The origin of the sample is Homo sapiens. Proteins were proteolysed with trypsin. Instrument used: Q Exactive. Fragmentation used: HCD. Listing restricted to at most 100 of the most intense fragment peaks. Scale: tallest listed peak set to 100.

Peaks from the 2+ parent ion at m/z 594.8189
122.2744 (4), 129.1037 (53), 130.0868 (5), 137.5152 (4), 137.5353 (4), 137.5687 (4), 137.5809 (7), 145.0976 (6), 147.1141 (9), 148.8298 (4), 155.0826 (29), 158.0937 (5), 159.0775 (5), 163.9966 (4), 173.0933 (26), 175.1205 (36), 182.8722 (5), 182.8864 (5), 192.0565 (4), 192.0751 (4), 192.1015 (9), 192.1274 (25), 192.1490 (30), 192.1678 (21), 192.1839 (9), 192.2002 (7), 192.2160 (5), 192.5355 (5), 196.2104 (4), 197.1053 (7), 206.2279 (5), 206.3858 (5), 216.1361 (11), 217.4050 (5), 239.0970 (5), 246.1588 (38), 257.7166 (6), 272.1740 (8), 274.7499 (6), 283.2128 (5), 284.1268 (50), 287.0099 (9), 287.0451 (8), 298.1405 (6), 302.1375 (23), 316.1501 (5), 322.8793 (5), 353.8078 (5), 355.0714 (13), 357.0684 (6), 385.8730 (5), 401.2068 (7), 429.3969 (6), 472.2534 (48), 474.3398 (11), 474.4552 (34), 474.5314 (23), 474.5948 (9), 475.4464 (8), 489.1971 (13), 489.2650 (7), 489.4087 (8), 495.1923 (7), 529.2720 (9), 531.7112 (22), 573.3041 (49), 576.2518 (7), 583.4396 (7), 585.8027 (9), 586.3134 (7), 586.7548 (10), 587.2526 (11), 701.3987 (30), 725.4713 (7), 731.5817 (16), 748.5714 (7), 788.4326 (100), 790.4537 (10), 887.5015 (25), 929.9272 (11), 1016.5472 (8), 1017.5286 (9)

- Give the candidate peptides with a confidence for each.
  ATEVSKTPEAR (prob. 0.99)

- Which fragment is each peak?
  y1 at 175.12, y2 at 246.16, y4 at 472.25, y5 at 573.30, y6 at 701.40, y7 at 788.43, y8 at 887.50, y9 at 1016.55, b2 at 173.09, b3 at 302.14, b4 at 401.21, y1-NH3 at 158.09, b2-H2O at 155.08, b3-H2O at 284.13, a2 at 145.10, internal SK at 216.14, internal PEA at 298.14

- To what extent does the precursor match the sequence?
  The theoretical m/z is 594.8146, which gives an error of +7.3 ppm.

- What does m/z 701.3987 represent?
  It is y6 at m/z 701.3987: the last 6 residues (KTPEAR), charge 1+.